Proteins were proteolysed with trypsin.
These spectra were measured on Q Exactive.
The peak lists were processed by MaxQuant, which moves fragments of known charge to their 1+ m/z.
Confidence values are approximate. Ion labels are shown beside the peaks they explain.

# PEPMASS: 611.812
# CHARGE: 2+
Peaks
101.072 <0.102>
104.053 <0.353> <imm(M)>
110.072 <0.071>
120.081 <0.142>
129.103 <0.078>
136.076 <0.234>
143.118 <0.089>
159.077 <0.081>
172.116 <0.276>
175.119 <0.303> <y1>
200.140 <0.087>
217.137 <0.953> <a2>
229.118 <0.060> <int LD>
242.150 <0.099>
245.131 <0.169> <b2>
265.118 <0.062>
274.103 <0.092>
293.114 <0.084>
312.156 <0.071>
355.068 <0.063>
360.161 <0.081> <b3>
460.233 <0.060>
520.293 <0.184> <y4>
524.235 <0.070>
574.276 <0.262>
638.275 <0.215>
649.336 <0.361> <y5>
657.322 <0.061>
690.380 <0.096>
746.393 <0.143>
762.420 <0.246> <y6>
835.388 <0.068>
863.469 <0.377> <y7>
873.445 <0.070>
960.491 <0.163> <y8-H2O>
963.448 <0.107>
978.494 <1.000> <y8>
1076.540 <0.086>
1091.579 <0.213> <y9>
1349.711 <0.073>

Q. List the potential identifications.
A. MLDTLETLMR
Posterior probability: 0.99